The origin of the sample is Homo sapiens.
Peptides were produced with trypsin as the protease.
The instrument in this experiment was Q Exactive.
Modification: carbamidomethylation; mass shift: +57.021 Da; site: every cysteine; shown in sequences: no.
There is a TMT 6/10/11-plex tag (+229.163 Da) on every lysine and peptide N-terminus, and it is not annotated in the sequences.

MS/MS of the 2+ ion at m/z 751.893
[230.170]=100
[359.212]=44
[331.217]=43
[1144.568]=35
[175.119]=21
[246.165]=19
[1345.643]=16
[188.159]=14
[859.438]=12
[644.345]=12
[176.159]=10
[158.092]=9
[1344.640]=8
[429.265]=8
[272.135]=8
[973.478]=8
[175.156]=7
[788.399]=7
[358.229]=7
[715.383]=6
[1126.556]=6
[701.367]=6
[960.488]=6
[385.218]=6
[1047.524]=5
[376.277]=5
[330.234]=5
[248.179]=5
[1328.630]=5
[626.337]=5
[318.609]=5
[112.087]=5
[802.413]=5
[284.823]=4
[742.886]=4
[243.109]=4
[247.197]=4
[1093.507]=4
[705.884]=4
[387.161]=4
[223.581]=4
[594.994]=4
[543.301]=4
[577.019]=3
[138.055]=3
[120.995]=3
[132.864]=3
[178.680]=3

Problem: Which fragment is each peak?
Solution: immonium R-NH3 (112.087), y1-NH3+ (158.092), y1+ (175.119), whole tag (230.170), internal GGQ (243.109), y2-NH3+ (272.135), a1+ (331.217), b1+ (359.212), y3-NH3+ (385.218), b3+ (543.301), b4-H2O+ (626.337), b4+ (644.345), y7+ (701.367), b5+ (715.383), p-H2O++ (742.886), y8+ (788.399), b6+ (802.413), b7+ (859.438), y10+ (960.488), b9+ (973.478), y11+ (1047.524), y12-H2O+ (1126.556), y12+ (1144.568)

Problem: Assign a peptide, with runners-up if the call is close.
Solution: EPSTASGGGQLNR
Posterior probability: 0.99

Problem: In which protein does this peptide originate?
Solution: RAB11-binding protein RELCH (RELCH, Q9P260), residues 165 to 177.

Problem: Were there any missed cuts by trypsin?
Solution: No.